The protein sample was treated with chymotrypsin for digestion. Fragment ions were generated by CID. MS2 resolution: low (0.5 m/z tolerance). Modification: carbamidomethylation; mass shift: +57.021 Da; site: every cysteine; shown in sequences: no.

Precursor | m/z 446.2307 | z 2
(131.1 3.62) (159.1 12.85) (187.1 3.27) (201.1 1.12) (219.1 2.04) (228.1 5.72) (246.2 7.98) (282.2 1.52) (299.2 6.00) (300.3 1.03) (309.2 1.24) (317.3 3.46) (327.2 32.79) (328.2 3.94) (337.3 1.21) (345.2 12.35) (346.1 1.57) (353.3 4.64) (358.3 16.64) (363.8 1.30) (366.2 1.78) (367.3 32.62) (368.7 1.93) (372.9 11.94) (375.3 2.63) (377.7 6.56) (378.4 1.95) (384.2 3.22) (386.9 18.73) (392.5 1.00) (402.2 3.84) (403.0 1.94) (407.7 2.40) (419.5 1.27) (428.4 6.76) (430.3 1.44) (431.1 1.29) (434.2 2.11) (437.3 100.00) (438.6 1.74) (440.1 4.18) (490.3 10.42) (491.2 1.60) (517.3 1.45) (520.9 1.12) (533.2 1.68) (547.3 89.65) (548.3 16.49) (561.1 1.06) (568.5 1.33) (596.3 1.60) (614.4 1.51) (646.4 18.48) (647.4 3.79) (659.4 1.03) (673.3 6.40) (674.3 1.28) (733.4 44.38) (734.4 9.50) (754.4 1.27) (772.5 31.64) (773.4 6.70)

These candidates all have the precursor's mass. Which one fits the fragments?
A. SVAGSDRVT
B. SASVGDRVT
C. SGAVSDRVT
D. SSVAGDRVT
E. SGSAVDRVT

It is B, SASVGDRVT. How many b and y ions match? 13 for A, 17 for B, 10 for C, 13 for D and 10 for E.

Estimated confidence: confident
Peaks accounted for:
mz,ion
437.3,precursor-H2O++
547.3,y5
733.4,y7
327.2,b4-H2O
367.3,y7++
772.5,b8
386.9,b8++
646.4,y6
358.3,y3-NH3 or y7-H2O++
548.3,y5 M+1
159.1,b2
345.2,b4
490.3,y4
734.4,y7 M+1
246.2,b3
773.4,b8 M+1
673.3,b7
228.1,b3-H2O
402.2,b5
647.4,y6 M+1
131.1,a2
317.3,a4
384.2,b5-H2O
375.3,y3
219.1,y2
491.2,y4 M+1
674.3,b7 M+1